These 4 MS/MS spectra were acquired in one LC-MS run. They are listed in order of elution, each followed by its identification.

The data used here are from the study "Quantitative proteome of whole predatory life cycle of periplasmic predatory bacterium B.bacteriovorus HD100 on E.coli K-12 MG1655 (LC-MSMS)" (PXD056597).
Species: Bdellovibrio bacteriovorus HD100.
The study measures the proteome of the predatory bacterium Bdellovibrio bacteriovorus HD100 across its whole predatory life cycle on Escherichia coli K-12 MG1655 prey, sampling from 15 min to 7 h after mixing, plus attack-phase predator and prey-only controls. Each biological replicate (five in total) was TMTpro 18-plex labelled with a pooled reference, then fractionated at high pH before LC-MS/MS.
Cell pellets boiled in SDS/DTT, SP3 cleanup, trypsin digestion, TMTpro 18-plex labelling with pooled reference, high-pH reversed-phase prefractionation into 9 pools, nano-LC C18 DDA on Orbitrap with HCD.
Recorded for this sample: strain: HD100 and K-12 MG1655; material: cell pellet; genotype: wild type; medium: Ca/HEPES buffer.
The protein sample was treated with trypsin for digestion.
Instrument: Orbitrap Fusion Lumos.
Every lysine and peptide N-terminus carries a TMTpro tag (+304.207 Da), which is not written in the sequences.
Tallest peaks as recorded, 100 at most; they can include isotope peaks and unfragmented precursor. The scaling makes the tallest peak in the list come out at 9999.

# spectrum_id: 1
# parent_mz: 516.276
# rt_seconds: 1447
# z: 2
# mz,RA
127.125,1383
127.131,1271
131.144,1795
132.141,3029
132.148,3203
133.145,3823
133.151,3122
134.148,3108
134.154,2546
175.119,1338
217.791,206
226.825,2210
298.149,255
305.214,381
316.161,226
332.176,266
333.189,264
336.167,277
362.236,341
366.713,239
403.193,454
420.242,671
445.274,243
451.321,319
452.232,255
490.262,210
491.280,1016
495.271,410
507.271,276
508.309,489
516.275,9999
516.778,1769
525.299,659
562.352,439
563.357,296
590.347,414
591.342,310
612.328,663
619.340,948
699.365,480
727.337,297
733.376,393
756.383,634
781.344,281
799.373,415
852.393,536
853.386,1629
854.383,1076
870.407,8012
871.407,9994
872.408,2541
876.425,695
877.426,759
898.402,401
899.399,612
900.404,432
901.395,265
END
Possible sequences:
1. GYSSGTR (confidence 90%)
PTMs: only the fixed ones
Stretches of unproven order: none
Explained peaks: y1 (175.119) | y3 (333.189) | b1 (362.236) | b2 (525.299) | b3 (612.328) | b4 (699.365) | b5 (756.383) | y3-17 (316.161) | y4-17 (403.193) | precursor-18(2+) (507.271) | precursor(2+) (516.275) | whole tag (305.214) | reporter ion (127.125) | reporter ion (127.131) | reporter ion (131.144) | reporter ion (132.141) | reporter ion (132.148) | reporter ion (133.145) | reporter ion (133.151) | reporter ion (134.148) | reporter ion (134.154) | precursor(2+) isotope (516.778)

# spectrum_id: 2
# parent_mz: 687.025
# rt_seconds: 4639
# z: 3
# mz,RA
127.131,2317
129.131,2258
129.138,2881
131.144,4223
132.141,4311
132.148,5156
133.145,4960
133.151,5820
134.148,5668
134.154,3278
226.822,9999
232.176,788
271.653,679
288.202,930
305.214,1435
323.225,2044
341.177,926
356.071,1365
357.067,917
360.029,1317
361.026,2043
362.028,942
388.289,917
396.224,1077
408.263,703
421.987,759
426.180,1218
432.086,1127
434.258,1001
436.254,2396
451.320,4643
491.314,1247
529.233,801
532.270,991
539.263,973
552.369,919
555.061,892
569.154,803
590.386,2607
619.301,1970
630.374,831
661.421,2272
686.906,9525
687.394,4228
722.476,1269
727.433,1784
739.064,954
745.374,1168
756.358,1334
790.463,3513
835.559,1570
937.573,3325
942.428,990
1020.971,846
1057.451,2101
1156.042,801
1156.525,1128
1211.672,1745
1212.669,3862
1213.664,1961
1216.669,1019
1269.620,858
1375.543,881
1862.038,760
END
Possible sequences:
1. SVVAELVDDAHSDELR (confidence 99%)
PTMs: only the fixed ones
Stretches of unproven order: S1-V2, D9-A10, D13-E14, L15-R16
Explained peaks: y2 (288.202) | y4 (532.270) | y5 (619.301) | y6 (756.358) | y8 (942.428) | y9 (1057.451) | y9(2+) (529.233) | y10 (1156.525) | y11 (1269.620) | b2 (491.314) | b3 (590.386) | b4 (661.421) | b5 (790.463) | whole tag (305.214) | reporter ion (127.131) | reporter ion (129.131) | reporter ion (129.138) | reporter ion (131.144) | reporter ion (132.141) | reporter ion (132.148) | reporter ion (133.145) | reporter ion (133.151) | reporter ion (134.148) | reporter ion (134.154)

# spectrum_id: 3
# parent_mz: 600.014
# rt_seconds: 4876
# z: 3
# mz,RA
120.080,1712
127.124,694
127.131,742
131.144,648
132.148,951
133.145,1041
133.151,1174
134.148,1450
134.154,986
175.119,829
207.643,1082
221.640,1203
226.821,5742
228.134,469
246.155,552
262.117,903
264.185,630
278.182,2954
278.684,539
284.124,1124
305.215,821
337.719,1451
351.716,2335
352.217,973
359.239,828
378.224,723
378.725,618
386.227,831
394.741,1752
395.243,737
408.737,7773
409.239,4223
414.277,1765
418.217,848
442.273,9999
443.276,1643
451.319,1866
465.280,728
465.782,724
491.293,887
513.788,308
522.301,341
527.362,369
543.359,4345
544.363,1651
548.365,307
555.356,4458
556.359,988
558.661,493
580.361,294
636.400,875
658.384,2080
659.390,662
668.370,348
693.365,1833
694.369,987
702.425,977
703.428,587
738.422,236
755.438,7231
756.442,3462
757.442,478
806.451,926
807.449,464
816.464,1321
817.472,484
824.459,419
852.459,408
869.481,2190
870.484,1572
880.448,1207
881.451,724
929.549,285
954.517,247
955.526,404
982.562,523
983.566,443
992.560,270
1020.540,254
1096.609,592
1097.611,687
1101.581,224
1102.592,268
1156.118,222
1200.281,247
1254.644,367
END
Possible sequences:
1. HLFNLNPDAILAR (confidence 99%)
PTMs: only the fixed ones
Stretches of unproven order: A9-I10
Explained peaks: y1 (175.119) | y2 (246.155) | y3 (359.239) | y5 (543.359) | y6 (658.384) | y7 (755.438) | y7(2+) (378.224) | y8 (869.481) | y9 (982.562) | y10 (1096.609) | b1 (442.273) | b1(2+) (221.640) | b2 (555.356) | b2(2+) (278.182) | b3 (702.425) | b3(2+) (351.716) | b4 (816.464) | b4(2+) (408.737) | b5 (929.549) | b5(2+) (465.280) | b6(2+) (522.301) | y8-17 (852.459) | b6-17(2+) (513.788) | a1 (414.277) | a2 (527.362) | internal NL (228.134) | internal FN (262.117) | internal PDA (284.124) | imm F (120.080) | whole tag (305.215) | reporter ion (127.124) | reporter ion (127.131) | reporter ion (131.144) | reporter ion (132.148) | reporter ion (133.145) | reporter ion (133.151) | reporter ion (134.148) | reporter ion (134.154) | b2(2+) isotope (278.684) | b3(2+) isotope (352.217) | y7(2+) isotope (378.725) | b4(2+) isotope (409.239) | b1 isotope (443.276) | b5(2+) isotope (465.782) | y5 isotope (544.363) | b2 isotope (556.359) | y6 isotope (659.390) | b3 isotope (703.428) | y7 isotope (756.442) | y7 2nd isotope (757.442) | b4 isotope (817.472) | y8 isotope (870.484) | y9 isotope (983.566) | y10 isotope (1097.611)

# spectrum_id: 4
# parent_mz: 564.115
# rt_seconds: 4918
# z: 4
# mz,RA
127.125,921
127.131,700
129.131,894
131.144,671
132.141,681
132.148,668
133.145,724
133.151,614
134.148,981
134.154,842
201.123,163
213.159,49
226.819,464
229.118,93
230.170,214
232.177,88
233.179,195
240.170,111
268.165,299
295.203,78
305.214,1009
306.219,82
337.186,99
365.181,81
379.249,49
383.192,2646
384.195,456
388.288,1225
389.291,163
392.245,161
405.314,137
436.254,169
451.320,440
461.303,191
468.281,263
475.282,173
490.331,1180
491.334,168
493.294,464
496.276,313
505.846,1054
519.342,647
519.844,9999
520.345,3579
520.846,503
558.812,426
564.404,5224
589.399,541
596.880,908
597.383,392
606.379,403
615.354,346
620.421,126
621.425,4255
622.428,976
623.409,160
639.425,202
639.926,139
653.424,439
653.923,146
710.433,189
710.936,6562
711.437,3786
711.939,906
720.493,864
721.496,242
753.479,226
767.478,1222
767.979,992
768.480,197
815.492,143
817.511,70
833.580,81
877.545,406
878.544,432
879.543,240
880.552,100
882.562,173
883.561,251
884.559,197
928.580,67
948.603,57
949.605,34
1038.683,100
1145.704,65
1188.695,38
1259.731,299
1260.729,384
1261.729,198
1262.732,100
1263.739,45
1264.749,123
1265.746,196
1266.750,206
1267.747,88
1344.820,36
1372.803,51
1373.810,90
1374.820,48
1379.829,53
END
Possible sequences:
1. STLKPGLDLVGKI (confidence 99%)
PTMs: only the fixed ones
Stretches of unproven order: P5-G6, G11-I13
Explained peaks: y3 (621.425) | y4 (720.493) | y5 (833.580) | y6 (948.603) | b1 (392.245) | b2 (493.294) | b3 (606.379) | b4 (1038.683) | b4(2+) (519.844) | b6(2+) (596.880) | b7(2+) (653.424) | b8(2+) (710.936) | b9(2+) (767.478) | b2-18 (475.282) | internal LD-28 (201.123) | internal LV (213.159) | internal LD (229.118) | internal PGL (268.165) | internal PGLD (383.192) | internal GK (490.331) | internal PGLDL (496.276) | internal VGK (589.399) | whole tag (305.214) | reporter ion (127.125) | reporter ion (127.131) | reporter ion (129.131) | reporter ion (131.144) | reporter ion (132.141) | reporter ion (132.148) | reporter ion (133.145) | reporter ion (133.151) | reporter ion (134.148) | reporter ion (134.154) | whole tag isotope (306.219) | internal PGLD isotope (384.195) | internal GK isotope (491.334) | b4(2+) isotope (520.345) | b4(2+) 2nd isotope (520.846) | b6(2+) isotope (597.383) | y3 isotope (622.428) | b7(2+) isotope (653.923) | b8(2+) isotope (711.437) | b8(2+) 2nd isotope (711.939) | y4 isotope (721.496) | b9(2+) isotope (767.979) | b9(2+) 2nd isotope (768.480) | y6 isotope (949.605)